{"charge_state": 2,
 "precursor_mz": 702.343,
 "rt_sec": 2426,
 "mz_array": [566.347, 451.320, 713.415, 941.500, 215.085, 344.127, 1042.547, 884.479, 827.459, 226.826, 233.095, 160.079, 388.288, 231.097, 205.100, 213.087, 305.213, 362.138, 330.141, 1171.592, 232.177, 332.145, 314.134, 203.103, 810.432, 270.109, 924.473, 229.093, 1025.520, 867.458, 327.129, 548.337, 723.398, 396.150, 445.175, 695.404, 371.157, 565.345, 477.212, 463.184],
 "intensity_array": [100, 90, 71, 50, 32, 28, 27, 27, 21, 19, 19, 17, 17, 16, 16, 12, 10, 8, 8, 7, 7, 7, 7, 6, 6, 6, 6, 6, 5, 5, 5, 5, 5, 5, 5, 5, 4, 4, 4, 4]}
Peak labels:
| m/z | ion |
|---|---|
| 451.320 | y1+ |
| 566.347 | y2+ |
| 713.415 | y3+ |
| 827.459 | y4+ |
| 884.479 | y5+ |
| 941.500 | y6+ |
| 1042.547 | y7+ |
| 1171.592 | y8+ |
| 233.095 | b2+ |
| 362.138 | b3+ |
| 463.184 | b4+ |
| 548.337 | y2-H2O+ |
| 695.404 | y3-H2O+ |
| 810.432 | y4-NH3+ |
| 867.458 | y5-NH3+ |
| 924.473 | y6-NH3+ |
| 1025.520 | y7-NH3+ |
| 215.085 | b2-H2O+ |
| 344.127 | b3-H2O+ |
| 445.175 | b4-H2O+ |
| 205.100 | a2+ |
| 203.103 | TE-CO internal |
| 213.087 | TE-H2O internal |
| 229.093 | GGN internal |
| 231.097 | TE internal |
| 314.134 | TET-H2O internal |
| 330.141 | TGGN internal |
| 332.145 | TET internal |
| 305.213 | intact tag |
Candidates, best first: {"MTETGGNFDK[TMTpro]": "very strong, 99%"}
Cleavages seen: 8 of 9

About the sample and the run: The protease used was trypsin. The instrument used was Orbitrap Fusion Lumos.